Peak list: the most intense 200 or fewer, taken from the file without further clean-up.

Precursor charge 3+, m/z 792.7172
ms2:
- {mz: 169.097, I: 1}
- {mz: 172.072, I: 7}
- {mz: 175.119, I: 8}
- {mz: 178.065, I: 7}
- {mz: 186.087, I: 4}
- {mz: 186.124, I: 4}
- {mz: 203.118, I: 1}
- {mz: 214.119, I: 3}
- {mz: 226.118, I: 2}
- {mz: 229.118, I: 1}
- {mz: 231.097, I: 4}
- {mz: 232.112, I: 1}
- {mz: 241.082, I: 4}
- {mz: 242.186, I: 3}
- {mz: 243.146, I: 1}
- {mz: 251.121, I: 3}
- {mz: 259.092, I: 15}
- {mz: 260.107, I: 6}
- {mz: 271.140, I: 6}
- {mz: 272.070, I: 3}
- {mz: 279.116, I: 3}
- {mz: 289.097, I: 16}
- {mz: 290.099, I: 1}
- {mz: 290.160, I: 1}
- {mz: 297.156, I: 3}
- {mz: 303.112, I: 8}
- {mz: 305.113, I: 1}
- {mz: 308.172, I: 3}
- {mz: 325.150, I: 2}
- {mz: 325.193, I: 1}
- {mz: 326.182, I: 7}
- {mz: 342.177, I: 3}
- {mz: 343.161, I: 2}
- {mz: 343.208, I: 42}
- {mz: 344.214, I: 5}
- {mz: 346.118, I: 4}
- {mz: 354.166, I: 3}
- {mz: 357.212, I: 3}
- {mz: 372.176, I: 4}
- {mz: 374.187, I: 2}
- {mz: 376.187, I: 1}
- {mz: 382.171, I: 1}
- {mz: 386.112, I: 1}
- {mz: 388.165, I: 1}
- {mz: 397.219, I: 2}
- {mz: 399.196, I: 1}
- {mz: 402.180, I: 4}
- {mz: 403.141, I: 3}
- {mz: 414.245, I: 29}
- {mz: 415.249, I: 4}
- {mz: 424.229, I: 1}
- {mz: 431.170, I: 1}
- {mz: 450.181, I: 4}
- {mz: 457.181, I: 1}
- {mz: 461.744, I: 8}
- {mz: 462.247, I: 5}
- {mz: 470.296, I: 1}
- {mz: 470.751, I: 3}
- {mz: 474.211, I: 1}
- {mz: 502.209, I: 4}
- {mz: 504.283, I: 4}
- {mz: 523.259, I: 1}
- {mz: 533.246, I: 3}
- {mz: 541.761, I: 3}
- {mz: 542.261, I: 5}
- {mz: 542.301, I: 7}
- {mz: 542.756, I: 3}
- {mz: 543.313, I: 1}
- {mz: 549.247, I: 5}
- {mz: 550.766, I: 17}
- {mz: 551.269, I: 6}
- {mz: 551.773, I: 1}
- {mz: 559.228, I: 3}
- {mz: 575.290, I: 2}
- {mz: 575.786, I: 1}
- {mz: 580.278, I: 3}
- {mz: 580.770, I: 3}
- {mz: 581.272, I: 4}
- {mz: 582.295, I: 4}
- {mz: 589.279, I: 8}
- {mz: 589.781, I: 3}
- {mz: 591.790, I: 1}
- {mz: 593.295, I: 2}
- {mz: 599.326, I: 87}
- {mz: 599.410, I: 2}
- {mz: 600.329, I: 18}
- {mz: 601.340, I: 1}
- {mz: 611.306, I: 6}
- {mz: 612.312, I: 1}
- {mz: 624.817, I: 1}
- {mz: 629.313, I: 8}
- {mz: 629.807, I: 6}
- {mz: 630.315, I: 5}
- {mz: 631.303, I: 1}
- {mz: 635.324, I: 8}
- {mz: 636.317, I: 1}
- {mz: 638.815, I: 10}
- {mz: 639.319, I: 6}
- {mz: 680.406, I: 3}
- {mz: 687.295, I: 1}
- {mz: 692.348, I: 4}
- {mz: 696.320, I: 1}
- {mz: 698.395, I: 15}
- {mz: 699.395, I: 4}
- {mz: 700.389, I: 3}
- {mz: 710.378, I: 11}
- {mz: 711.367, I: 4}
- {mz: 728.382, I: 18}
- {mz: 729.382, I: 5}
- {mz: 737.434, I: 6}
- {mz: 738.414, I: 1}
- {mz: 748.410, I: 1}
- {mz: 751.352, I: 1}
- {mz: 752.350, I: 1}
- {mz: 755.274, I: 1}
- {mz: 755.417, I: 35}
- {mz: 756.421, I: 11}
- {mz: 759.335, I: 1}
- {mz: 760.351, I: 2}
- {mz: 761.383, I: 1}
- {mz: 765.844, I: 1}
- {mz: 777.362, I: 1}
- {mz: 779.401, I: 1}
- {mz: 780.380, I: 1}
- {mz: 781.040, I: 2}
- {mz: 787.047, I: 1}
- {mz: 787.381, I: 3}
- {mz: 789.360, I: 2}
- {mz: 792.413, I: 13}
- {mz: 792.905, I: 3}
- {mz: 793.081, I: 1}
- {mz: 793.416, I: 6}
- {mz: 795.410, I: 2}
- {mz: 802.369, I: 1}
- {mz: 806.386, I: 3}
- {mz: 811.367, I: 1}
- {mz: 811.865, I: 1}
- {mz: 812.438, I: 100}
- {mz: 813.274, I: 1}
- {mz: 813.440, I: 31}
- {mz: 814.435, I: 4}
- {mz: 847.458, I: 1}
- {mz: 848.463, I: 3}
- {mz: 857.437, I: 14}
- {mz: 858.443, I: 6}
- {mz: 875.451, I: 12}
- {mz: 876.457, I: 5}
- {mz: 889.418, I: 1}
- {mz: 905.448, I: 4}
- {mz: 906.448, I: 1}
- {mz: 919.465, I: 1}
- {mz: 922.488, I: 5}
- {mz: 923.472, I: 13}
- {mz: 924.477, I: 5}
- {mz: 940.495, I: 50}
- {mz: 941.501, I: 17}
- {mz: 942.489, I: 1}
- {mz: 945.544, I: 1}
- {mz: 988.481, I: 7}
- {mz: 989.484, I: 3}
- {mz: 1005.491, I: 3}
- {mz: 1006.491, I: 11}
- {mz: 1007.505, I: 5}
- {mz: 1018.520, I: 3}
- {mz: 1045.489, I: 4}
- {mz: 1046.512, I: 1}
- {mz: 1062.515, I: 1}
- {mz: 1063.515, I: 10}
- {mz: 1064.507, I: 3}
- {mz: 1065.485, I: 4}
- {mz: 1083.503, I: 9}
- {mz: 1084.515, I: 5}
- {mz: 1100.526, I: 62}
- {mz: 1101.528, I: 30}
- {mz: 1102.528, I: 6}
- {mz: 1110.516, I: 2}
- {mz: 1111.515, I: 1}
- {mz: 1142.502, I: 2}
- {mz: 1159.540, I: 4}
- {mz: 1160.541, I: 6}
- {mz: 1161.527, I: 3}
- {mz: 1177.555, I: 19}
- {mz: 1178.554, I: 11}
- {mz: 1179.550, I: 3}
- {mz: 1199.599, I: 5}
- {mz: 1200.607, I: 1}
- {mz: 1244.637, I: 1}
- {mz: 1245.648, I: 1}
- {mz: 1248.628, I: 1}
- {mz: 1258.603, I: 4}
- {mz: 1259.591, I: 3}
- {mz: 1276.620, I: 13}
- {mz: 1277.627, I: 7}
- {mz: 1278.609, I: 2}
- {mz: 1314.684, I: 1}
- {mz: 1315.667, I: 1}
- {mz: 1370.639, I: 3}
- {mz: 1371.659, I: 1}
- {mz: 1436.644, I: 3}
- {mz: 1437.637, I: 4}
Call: EEIKEVFMGNVC(+57.02)QGGVGQAPAR [almost certain]
PTMs: carbamidomethylation on C12
Formula: C100H162N30O33S2
Calculated monoisotopic mass: 2375.1362 Da
Precursor error: -2.7 ppm
Intensity explained: 82%
Backbone bonds with an ion: 18 of 21
Organism: Psylliodes chrysocephalus
Measured neutral mass: 2375.130 Da
Annotation: 169.10 [AP internal] | 172.07 [GN internal] | 175.12 [y(1)] | 186.09 [QG internal] | 186.12 [NV-CO internal] | 214.12 [NV internal] | 229.12 [EV internal] | 231.10 [a(2)] | 232.11 [VC(+57.02)-CO internal] | 241.08 [b(2)-H2O] | 242.19 [IK internal] | 251.12 [FM-CO internal] | 259.09 [b(2)] | 260.11 [VC(+57.02) internal] | 271.14 [GNV internal] | 279.12 [FM internal] | 289.10 [C(+57.02)Q internal] | 290.10 [C(+57.02)Q internal iso1] | 297.16 [QAP internal] | 303.11 [MGN internal] | 326.18 [y(3)-NH3] | 342.18 [QGGV internal] | 343.21 [y(3)] | 344.21 [y(3) iso1] | 346.12 [C(+57.02)QG internal] | 354.17 [b(3)-H2O] | 357.21 [KEV internal] | 372.18 [b(3)] | 376.19 [EVF internal] | 388.17 [VC(+57.02)Q internal] | 397.22 [y(4)-NH3] | 402.18 [MGNV internal] | 403.14 [C(+57.02)QGG internal] | 414.25 [y(4)] | 415.25 [y(4) iso1] | 431.17 [GNVC(+57.02) internal] | 450.18 [FMGN internal] | 470.30 [IKEV internal] | 470.75 [y(10)++] | 502.21 [NVC(+57.02)Q internal] | 504.28 [KEVF internal] | 523.26 [b(9)-H2O++] | 542.30 [y(5)] | 550.77 [y(11)++] | 551.27 [y(11)++ iso1] | 551.77 [y(11)++ iso2] | 580.28 [b(10)-H2O++] | 580.77 [b(10)-NH3++] | 581.27 [b(10)-NH3++ iso1] | 582.30 [y(6)-NH3] | 589.28 [b(10)++] | 589.78 [b(10)++ iso1] | 591.79 [y(12)-NH3++] | 599.33 [y(6)] | 600.33 [y(6) iso1] | 611.31 [b(5)-H2O] | 612.31 [b(5)-H2O iso1] | 629.31 [b(5)] | 630.32 [b(5) iso1] | 638.82 [b(11)++] | 639.32 [b(11)++ iso1] | 698.40 [y(7)] | 699.40 [y(7) iso1] | 700.39 [a(6)] | 710.38 [b(6)-H2O] | 728.38 [b(6)] | 729.38 [b(6) iso1] | 751.35 [y(15)++] | 755.42 [y(8)] | 756.42 [y(8) iso1] | 787.05 [prec-NH3+++] | 787.38 [prec-NH3+++ iso1] | 795.41 [y(9)-NH3] | 802.37 [b(14)-H2O++] | 811.37 [b(14)++] | 811.87 [b(14)++ iso1] | 812.44 [y(9)] | 813.44 [y(9) iso1] | 847.46 [a(7)] | 857.44 [b(7)-H2O] | 858.44 [b(7)-H2O iso1] | 875.45 [b(7)] | 876.46 [b(7) iso1] | 889.42 [b(16)++] | 923.47 [y(10)-NH3] | 924.48 [y(10)-NH3 iso1] | 940.50 [y(10)] | 941.50 [y(10) iso1] | 988.48 [b(8)-H2O] | 989.48 [b(8)-H2O iso1] | 1006.49 [b(8)] | 1063.52 [b(9)] | 1083.50 [y(11)-NH3] | 1084.52 [y(11)-NH3 iso1] | 1100.53 [y(11)] | 1101.53 [y(11) iso1] | 1102.53 [y(11) iso2] | 1159.54 [b(10)-H2O] | 1177.56 [b(10)] | 1178.55 [b(10) iso1] | 1179.55 [b(10) iso2] | 1199.60 [y(12)] | 1200.61 [y(12) iso1] | 1248.63 [a(11)] | 1258.60 [b(11)-H2O] | 1259.59 [b(11)-NH3] | 1276.62 [b(11)] | 1277.63 [b(11) iso1] | 1436.64 [b(12)] | 1437.64 [b(12) iso1]

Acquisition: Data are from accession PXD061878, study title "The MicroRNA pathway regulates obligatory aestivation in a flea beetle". Organism: Psylliodes chrysocephalus. Conditions of this sample: material: whole body, adult females (pool of 4). Digested with trypsin. How were the spectra acquired? On Q Exactive, using HCD.